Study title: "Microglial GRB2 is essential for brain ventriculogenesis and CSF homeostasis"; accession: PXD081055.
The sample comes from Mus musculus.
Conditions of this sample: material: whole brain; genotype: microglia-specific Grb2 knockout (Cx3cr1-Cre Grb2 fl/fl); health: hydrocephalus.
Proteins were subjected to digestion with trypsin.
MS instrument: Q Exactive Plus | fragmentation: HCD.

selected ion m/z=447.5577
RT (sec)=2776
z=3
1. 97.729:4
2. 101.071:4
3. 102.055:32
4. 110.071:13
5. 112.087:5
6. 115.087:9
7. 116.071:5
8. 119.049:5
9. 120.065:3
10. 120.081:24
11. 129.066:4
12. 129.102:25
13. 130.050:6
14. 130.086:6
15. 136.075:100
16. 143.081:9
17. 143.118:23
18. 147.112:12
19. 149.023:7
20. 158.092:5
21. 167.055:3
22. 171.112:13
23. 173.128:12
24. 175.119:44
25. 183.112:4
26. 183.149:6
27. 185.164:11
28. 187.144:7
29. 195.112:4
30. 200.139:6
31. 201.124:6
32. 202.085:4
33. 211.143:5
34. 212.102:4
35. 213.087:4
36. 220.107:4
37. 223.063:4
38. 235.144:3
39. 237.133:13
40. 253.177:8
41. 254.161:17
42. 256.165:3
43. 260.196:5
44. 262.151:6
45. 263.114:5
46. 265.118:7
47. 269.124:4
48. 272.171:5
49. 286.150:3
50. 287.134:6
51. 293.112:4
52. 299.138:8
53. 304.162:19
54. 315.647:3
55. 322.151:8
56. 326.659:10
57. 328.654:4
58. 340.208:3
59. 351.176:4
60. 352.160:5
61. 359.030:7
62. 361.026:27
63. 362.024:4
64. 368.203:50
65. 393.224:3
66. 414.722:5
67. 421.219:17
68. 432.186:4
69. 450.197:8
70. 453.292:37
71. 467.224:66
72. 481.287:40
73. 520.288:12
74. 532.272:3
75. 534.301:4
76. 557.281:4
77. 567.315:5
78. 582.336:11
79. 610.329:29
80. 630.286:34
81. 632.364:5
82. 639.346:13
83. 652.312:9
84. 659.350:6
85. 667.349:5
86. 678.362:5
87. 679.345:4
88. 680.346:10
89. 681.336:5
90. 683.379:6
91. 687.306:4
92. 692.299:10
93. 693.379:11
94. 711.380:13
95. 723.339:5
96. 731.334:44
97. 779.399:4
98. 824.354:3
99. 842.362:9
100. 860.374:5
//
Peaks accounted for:
102.06 → imm(E)
112.09 → imm(R-NH3)
136.08 → imm(Y)
158.09 → y(1)-NH3
175.12 → y(1)
212.10 → internal-PN
237.13 → b(2)-NH3
254.16 → b(2)
265.12 → internal-TY
286.15 → y(2)-H2O
287.13 → y(2)-NH3
293.11 → internal-YE
304.16 → y(2)
315.65 → y(4)²⁺
340.21 → a(3)
351.18 → b(3)-NH3
368.20 → b(3)
450.20 → y(3)-NH3
453.29 → a(4)
467.22 → y(3)
481.29 → b(4)
582.34 → a(5)
610.33 → b(5)
630.29 → y(4)
683.38 → a(6)
711.38 → b(6)
731.33 → y(5)
842.36 → y(6)-H2O
860.37 → y(6)
Possible peptides:
1. RPNLETYYER [almost certain]
Mods: none
Formula: C59H89N17O19
Calculated monoisotopic mass: 1339.6521 Da
From protein: Ganglioside-induced differentiation-associated protein 1 (Gdap1, O88741)
Position in protein: 273-282
Neutral mass: 1339.651 Da
Residues whose order the peaks leave open: R1-P2